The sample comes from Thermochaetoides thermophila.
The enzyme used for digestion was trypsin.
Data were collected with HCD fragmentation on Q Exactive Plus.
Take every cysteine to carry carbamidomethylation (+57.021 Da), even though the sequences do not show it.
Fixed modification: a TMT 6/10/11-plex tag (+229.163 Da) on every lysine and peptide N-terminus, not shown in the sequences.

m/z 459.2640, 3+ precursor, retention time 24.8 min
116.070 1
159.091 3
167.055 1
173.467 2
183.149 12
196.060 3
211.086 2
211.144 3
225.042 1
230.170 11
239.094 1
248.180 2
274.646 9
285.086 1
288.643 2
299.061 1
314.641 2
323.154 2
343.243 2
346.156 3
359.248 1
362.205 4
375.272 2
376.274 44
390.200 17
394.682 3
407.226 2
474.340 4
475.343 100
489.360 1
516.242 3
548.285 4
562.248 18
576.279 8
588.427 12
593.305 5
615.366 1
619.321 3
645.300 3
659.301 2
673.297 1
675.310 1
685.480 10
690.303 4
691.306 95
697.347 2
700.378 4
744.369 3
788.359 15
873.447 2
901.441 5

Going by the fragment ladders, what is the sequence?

Precursor m/z 459.2640, charge 3+, neutral mass 1374.770 Da.

y ladder, read from the C-terminal end, beginning with water plus a proton (19.018):
y1 376.274: +357.256 = K(+229.16)
y2 475.343: +99.069 = V
y3 588.427: +113.084 = L/I
y4 685.480: +97.053 = P
From the final y ion to the whole peptide (MH+): 690.30 = an unassigned stretch

Series: b; read from: N-terminus; start: a proton (1.007):
b1 390.200: +389.193 = C(+57.02) with the terminal +229.16
b2 576.279: +186.079 = W
b3 691.306: +115.027 = D
b4 788.359: +97.053 = P
b5 901.441: +113.082 = L/I
Step from the last b ion to MH+ less water: 456.33 = tentatively K(+229.16) + V, order unknown

Matched peptide: CWDPIVK. Calculated mass: 1374.774 Da. The ladders do not distinguish L from I.

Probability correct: 0.99
Peaks accounted for:
* 159.09 = imm(W)
* 183.15 = int. PI-CO
* 211.14 = int. PI
* 230.17 = cleaved tag
* 343.24 = y4^2+
* 359.25 = y1-NH3
* 362.21 = a1
* 376.27 = y1
* 390.20 = b1
* 475.34 = y2
* 548.29 = a2
* 576.28 = b2
* 588.43 = y3
* 673.30 = b3-H2O
* 685.48 = y4
* 691.31 = b3
* 788.36 = b4
* 873.45 = a5
* 901.44 = b5